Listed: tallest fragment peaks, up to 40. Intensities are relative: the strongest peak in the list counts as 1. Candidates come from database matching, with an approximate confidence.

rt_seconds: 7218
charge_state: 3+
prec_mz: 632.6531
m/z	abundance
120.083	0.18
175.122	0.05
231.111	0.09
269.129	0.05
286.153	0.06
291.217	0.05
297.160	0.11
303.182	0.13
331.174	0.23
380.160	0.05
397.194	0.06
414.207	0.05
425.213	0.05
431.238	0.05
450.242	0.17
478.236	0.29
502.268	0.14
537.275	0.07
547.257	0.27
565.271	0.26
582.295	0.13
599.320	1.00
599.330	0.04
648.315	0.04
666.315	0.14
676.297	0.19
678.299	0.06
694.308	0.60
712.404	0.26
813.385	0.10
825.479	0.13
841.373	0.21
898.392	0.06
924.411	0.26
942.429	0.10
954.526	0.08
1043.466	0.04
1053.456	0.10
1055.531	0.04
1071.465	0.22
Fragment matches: 120.083 [imm F]; 175.122 [y1]; 286.153 [y2-NH3]; 303.182 [y2]; 331.174 [b2]; 414.207 [y3-NH3]; 425.213 [int(PAQQ)]; 431.238 [y3]; 450.242 [a3]; 478.236 [b3]; 502.268 [y4]; 537.275 [a4]; 547.257 [b4-H2O]; 565.271 [b4]; 582.295 [y5-NH3]; 599.330 [y5]; 666.315 [a5]; 676.297 [b5-H2O]; 694.308 [b5]; 712.404 [y6]; 813.385 [a6]; 825.479 [y7]; 841.373 [b6]; 924.411 [b7-H2O]; 942.429 [b7]; 954.526 [y8]; 1043.466 [a8]; 1053.456 [b8-H2O]; 1071.465 [b8]
Assignment: [iTRAQ4plex]-GEFSEFTEILPAQQR [firm, 99%]
Modified residues: an iTRAQ 4-plex tag on the N-terminus; Molecular formula: C82[13C]3H130N21[15N]O27; Theoretical neutral mass: 1894.9547 Da; Mass error: -9.1 ppm; Bonds covered: 13 of 14; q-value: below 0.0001; Protein match: Glucose-1-phosphate adenylyltransferase (glgC, A0A179BBB7); Order taken from the database: G1-E2

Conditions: Organism(s): Acidithiobacillus ferrooxidans ATCC 53993. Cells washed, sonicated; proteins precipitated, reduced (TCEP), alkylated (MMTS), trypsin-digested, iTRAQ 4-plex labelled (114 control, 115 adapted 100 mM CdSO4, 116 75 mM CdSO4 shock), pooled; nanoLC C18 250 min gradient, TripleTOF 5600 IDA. Recorded for this sample: strain: ATCC 53993; material: cells; itraq mix: control (114), adapted to 100 mM CdSO4 (115), 60 min shock in 75 mM CdSO4 (116). Cleaved with trypsin. Analysis was carried out on TripleTOF 5600.